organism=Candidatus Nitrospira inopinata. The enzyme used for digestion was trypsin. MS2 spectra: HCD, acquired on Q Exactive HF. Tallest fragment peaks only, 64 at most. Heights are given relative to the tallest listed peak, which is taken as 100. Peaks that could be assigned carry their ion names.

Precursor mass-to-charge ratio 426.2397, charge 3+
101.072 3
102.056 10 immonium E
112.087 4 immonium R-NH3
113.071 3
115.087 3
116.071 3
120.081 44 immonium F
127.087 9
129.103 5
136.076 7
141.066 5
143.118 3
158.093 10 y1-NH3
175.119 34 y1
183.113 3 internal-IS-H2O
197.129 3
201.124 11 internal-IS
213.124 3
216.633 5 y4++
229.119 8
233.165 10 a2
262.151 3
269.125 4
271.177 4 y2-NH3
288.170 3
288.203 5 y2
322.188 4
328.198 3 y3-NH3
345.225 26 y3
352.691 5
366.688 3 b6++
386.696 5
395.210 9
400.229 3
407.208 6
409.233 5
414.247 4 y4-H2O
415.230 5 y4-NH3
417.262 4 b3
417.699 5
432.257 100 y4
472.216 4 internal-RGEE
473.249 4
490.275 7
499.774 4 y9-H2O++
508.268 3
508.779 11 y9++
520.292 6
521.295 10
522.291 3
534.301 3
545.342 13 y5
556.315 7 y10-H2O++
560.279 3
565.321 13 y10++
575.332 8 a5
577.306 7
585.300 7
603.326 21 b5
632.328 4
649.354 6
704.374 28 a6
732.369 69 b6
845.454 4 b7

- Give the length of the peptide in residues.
  A total of 11 residues.

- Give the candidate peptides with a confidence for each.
    FIRGEEISGLR: firm, 99%

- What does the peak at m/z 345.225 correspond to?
  The peak at m/z 345.225 is the ion y3, which here means the last 3 residues (GLR), charge 1+.

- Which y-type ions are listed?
  y1, y2, y3, y4, y5, y9 and y10.

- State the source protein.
  Putative Type IV pilus assembly protein PilY1 (NITINOP_1157, A0A0S4KUQ9), residues 825 to 835.

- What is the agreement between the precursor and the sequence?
  The m/z calculates to 426.2385, so the error is +2.9 ppm.